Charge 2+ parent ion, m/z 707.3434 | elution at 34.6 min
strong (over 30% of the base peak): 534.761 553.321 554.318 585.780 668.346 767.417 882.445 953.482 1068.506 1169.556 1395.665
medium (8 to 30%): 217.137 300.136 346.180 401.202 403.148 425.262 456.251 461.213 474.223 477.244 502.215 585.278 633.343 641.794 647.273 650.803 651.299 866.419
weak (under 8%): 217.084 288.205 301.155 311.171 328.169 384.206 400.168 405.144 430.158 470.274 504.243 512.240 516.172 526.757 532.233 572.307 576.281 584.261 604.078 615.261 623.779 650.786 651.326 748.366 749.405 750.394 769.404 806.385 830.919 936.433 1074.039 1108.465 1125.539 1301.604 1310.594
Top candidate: LMTDADVDGAHIR
ID confidence: 0.99
Also possible: -
Modified residues: none
Theoretical neutral mass: 1412.6718 Da
Cleavages seen: 10 of 12
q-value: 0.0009
Precursor neutral mass: 1412.672 Da
Fragment ions:
217.08 → int(TD)
217.14 → a2
288.21 → y2
328.17 → b3-H2O
346.18 → b3
384.21 → y7++
403.15 → int(TDAD)
425.26 → y3
461.21 → b4
477.24 → y9++
534.76 → y10++
553.32 → y5
576.28 → y11-H2O++
585.28 → y11++
641.79 → y12-H2O++
647.27 → b6
650.80 → y12++
651.33 → y6-NH3
668.35 → y6
749.41 → y7-H2O
750.39 → y7-NH3
767.42 → y7
882.45 → y8
953.48 → y9
1068.51 → y10
1108.47 → b11-H2O
1169.56 → y11

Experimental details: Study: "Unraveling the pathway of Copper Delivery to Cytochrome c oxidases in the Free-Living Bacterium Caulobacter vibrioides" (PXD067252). Sample: Caulobacter vibrioides NA1000. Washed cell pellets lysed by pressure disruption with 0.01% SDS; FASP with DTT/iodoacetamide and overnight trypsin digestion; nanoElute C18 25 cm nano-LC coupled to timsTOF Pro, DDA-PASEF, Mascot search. Sample details: strain: NA1000; material: whole cells. Proteolytic enzyme: trypsin. Data were collected on timsTOF Pro.